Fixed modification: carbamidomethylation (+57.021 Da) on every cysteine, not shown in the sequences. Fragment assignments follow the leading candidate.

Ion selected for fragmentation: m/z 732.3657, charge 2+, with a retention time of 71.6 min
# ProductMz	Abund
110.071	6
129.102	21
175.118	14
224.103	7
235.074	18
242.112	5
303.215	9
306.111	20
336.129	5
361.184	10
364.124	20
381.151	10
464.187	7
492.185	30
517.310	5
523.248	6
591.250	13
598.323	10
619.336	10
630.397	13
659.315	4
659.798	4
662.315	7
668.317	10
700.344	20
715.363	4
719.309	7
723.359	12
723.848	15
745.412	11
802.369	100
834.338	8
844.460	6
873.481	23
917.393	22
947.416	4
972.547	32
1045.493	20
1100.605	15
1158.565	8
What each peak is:
972.547,y8
492.185,b4
873.481,y7
129.102,y1-18
364.124,b3
723.848,prec-17^2
1100.605,y9
630.397,y5
591.250,b5
723.359,prec-18^2
745.412,y6
619.336,y10^2
381.151,int. DHQ
303.215,y2
834.338,b7
719.309,b6
464.187,a4
110.071,imm H
336.129,a3
517.310,y4
947.416,b8
659.315,b11^2
Peptide call: [-17.0265]-QDHQVQDLVDRK
How sure: 99%
Molecular formula: C61H98N20O22 | Monoisotopic mass: 1462.7165 Da | Explained intensity: 49% | Bonds covered: 9 of 11 | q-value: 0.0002 | Source protein: MICOS complex subunit MIC12 (MIC12, P38341) | Protein's organism: Saccharomyces cerevisiae | Neutral mass: 1462.717 Da | Order not shown by the fragments: Q1-D2, V9-D10

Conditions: The sample under study is from Saccharomyces cerevisiae. Sample details: material: mitochondria. The proteins had been digested by trypsin. The peptides were measured on Orbitrap Exploris 480.